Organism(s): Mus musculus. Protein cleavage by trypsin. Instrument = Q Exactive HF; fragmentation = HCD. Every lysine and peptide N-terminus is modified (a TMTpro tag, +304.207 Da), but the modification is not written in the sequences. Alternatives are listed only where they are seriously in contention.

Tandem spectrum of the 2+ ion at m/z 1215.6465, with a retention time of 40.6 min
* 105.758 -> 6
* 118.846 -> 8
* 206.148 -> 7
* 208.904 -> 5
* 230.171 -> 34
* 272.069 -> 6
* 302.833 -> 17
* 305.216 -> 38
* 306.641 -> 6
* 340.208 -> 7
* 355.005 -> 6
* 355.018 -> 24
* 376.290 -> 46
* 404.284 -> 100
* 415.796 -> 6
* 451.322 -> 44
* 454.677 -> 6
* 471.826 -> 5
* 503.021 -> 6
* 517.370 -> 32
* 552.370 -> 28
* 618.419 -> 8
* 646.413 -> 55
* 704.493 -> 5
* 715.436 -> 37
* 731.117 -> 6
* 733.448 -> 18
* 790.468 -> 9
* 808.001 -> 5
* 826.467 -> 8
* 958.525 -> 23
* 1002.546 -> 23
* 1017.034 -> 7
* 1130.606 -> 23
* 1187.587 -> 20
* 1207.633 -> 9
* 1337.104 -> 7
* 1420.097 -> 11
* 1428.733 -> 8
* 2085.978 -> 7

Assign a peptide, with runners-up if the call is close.
VIESGPDQLNDNEYTK
How sure: very strong

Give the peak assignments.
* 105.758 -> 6 unknown
* 118.846 -> 8 unknown
* 206.148 -> 7 unknown
* 208.904 -> 5 unknown
* 230.171 -> 34 unknown
* 272.069 -> 6 unknown
* 302.833 -> 17 unknown
* 305.216 -> 38 whole tag
* 306.641 -> 6 unknown
* 340.208 -> 7 unknown
* 355.005 -> 6 unknown
* 355.018 -> 24 unknown
* 376.290 -> 46 a1+
* 404.284 -> 100 b1+
* 415.796 -> 6 unknown
* 451.322 -> 44 y1+
* 454.677 -> 6 unknown
* 471.826 -> 5 unknown
* 503.021 -> 6 unknown
* 517.370 -> 32 b2+
* 552.370 -> 28 y2+
* 618.419 -> 8 a3+
* 646.413 -> 55 b3+
* 704.493 -> 5 unknown
* 715.436 -> 37 y3+
* 731.117 -> 6 unknown
* 733.448 -> 18 b4+
* 790.468 -> 9 b5+
* 808.001 -> 5 unknown
* 826.467 -> 8 y4-H2O+
* 958.525 -> 23 y5+
* 1002.546 -> 23 b7+
* 1017.034 -> 7 unknown
* 1130.606 -> 23 b8+
* 1187.587 -> 20 y7+
* 1207.633 -> 9 unknown
* 1337.104 -> 7 unknown
* 1420.097 -> 11 unknown
* 1428.733 -> 8 y9+
* 2085.978 -> 7 unknown

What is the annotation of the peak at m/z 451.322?
That's y1+ at m/z 451.322, in other words the last residue (K), charge 1+.

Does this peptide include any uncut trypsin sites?
No, none.